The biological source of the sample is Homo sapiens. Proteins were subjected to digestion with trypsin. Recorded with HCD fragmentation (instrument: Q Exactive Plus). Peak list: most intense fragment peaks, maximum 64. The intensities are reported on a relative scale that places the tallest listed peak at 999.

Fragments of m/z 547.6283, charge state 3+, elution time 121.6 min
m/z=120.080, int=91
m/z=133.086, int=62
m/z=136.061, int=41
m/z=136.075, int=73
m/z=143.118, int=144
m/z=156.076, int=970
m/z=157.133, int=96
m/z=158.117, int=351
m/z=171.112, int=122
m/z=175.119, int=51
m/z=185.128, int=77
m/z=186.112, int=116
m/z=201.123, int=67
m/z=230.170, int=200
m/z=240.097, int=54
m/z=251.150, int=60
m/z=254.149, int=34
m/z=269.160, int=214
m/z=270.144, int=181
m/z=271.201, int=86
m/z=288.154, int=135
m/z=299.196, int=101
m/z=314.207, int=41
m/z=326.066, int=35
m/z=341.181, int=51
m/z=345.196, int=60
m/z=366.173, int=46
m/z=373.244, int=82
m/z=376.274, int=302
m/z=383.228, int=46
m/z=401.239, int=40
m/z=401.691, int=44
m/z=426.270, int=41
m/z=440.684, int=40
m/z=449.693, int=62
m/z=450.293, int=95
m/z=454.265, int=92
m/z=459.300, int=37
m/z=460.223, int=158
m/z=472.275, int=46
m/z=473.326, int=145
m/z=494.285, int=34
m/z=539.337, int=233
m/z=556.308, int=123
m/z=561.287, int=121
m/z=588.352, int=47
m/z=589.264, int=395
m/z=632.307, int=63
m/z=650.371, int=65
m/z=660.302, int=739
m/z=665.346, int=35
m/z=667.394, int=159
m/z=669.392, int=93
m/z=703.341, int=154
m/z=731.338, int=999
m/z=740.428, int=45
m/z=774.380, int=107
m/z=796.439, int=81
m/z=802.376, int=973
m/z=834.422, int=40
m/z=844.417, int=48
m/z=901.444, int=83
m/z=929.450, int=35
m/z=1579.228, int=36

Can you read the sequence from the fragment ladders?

The precursor, m/z 547.6283 with charge state 3+, has neutral mass 1639.863 Da.

From the C-terminus, the y series, with water plus one proton (19.018) as its origin:
y1 156.076: +137.058 = H
y2 269.160: +113.084 = L/I
y? 556.308: +287.148 = perhaps M + R (order unknown)
y? 669.392: +113.084 = L/I
y? 740.428: +71.036 = A
Going from the last y ion to the whole peptide (MH+): 900.44 = a gap (residues unknown)

The b ions, taken from the N-terminus, build up from a proton (1.007):
b1 345.196: +344.189 = D with the terminal +229.16
b2 460.223: +115.027 = D
b3 589.264: +129.041 = E
b4 660.302: +71.038 = A
b5 731.338: +71.036 = A
b6 802.376: +71.038 = A
b7 901.444: +99.068 = V

So far the sequence reads [TMT6plex]-DDEAAAVAL<287.148>LH, with masses in place of the unread parts. Any L could be I.

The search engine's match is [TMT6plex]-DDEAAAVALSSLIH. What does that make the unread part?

287.148: SSL, 287.148 by calculation
The whole peptide comes to 1639.862 Da, against 1639.863 measured.

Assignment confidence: 99%
Matched peaks:
| m/z | ion |
|---|---|
| 143.118 | int AV-CO |
| 156.076 | y1 |
| 157.133 | int AL-CO |
| 171.112 | int AV |
| 185.128 | int AL |
| 201.123 | int LS |
| 230.170 | tag ion |
| 251.150 | y2-H2O |
| 269.160 | y2 |
| 270.144 | int LSS-H2O |
| 288.154 | int LSS |
| 314.207 | int SLI |
| 345.196 | b1 |
| 401.239 | int LSSL |
| 460.223 | b2 |
| 556.308 | y5 |
| 589.264 | b3 |
| 632.307 | a4 |
| 660.302 | b4 |
| 669.392 | y6 |
| 703.341 | a5 |
| 731.338 | b5 |
| 740.428 | y7 |
| 774.380 | a6 |
| 802.376 | b6 |
| 901.444 | b7 |